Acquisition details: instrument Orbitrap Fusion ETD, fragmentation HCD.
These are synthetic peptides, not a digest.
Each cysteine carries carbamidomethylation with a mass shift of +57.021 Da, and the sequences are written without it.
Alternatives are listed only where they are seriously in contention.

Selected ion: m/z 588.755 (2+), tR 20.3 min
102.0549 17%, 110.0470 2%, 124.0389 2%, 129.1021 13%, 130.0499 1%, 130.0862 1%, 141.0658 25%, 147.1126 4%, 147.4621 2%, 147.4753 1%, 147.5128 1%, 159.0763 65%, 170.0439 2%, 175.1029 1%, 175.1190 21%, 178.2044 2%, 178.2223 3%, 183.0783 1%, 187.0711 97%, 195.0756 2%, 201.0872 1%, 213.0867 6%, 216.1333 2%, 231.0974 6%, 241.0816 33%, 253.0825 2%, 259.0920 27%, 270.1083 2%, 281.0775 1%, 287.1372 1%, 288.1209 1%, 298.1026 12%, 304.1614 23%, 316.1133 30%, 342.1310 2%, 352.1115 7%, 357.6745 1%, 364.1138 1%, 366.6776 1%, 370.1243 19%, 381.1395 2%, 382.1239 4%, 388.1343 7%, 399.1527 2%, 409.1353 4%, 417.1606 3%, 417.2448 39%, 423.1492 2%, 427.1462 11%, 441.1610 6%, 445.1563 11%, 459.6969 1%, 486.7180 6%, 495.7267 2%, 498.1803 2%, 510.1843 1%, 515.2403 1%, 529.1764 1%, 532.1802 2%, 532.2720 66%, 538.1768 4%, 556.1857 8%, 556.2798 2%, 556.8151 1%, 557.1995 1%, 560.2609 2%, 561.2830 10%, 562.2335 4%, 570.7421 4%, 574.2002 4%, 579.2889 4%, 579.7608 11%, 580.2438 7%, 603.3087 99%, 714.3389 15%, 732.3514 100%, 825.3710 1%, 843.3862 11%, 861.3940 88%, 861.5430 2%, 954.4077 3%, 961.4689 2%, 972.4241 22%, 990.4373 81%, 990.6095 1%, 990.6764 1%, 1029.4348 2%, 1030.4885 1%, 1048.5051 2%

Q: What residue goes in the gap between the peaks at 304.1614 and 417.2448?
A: Taking the difference yields 113.0834, in agreement with leucine or isoleucine (L/I), residue mass 113.0841.

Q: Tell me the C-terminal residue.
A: R, arginine.

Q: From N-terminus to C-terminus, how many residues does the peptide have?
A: Residues: 10.

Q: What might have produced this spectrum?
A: GEEEEADLER [very high]

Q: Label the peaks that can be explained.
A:
  102.0549 immonium E
  159.0763 a2
  175.1190 y1
  183.0783 internal EA-18
  187.0711 b2
  201.0872 internal EA
  231.0974 internal EE-28
  241.0816 internal EE-18
  259.0920 internal EE
  287.1372 y2-17
  288.1209 a3
  298.1026 b3-18
  304.1614 y2
  316.1133 b3
  357.6745 y6-18^2
  366.6776 y6^2
  370.1243 internal EEE-18
  388.1343 internal EEE
  417.1606 a4
  417.2448 y3
  427.1462 b4-18
  445.1563 b4
  486.7180 y8-18^2
  495.7267 y8^2
  515.2403 y4-17
  532.2720 y4
  556.1857 b5-18
  574.2002 b5
  580.2438 precursor-17^2
  603.3087 y5
  714.3389 y6-18
  732.3514 y6
  843.3862 y7-18
  861.3940 y7
  972.4241 y8-18
  990.4373 y8

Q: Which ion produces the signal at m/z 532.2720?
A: Peak at m/z 532.2720, assigned y4: the last 4 residues (DLER), charge 1+.

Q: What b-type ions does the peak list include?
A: b2, b3, b4 and b5.